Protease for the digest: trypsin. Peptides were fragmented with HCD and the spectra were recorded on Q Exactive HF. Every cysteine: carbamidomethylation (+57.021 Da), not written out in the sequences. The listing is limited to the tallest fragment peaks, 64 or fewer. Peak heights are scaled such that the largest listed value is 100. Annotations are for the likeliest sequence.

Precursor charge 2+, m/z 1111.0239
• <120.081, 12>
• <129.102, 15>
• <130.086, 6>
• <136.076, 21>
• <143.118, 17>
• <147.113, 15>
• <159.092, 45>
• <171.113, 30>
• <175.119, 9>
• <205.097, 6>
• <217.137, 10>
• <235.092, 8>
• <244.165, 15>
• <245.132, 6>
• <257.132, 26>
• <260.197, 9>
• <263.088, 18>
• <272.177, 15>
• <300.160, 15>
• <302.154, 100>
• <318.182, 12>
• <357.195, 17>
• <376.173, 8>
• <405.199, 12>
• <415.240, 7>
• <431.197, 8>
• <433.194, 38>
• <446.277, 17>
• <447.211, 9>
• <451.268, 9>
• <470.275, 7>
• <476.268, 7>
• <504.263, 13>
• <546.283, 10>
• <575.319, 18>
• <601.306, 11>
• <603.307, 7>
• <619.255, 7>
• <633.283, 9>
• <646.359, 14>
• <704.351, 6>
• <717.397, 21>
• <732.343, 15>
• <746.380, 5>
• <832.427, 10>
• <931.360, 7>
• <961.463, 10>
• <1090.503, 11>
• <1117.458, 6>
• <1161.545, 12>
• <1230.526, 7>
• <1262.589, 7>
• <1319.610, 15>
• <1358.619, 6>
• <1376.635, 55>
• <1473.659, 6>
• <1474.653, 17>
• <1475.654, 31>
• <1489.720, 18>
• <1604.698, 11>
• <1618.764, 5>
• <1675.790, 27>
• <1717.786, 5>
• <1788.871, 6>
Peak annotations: y_1 +K 147.113 | y_2 +I 260.197 | y_3 +W 446.277 | y_4 +E 575.319 | y_5 +A 646.359 | y_6 +A 717.397 | y_7 +D 832.427 | y_8 +E 961.463 | y_9 +E 1090.503 | y_10 +A 1161.545 | y_11 +T 1262.589 | y_12 +G 1319.610 | y_13 +G 1376.635 | y_14 +I 1489.720 | y_15 +E 1618.764 | y_16 +G 1675.790 | y_17 +I 1788.871 | b_2 +AV 171.113 | b_3 +M 302.154 | b_4 +M 433.194 | b_5 +I 546.283 | b_6 +G 603.307 | b_7 +E 732.343 | y_1-H2O 129.102 | y_1-NH3 130.086 | y_13-H2O 1358.619 | a_2 143.118 | a_4 405.199 | a_7 704.351 | int. MI-CO 217.137 | int. MM-CO 235.092 | int. MI 245.132 | int. MM 263.088 | int. MMI 376.173 | int. MIGE 431.197 | Imm-W 159.092
ID: AVMMIGEIGGTAEEDAAEWIK
Reliability: high
Modifications: none; Molecular formula: C96H153N23O33S2; Precursor error: -5.0 ppm; Bond coverage: 19 of 20; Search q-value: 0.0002; Precursor neutral mass: 2220.033 Da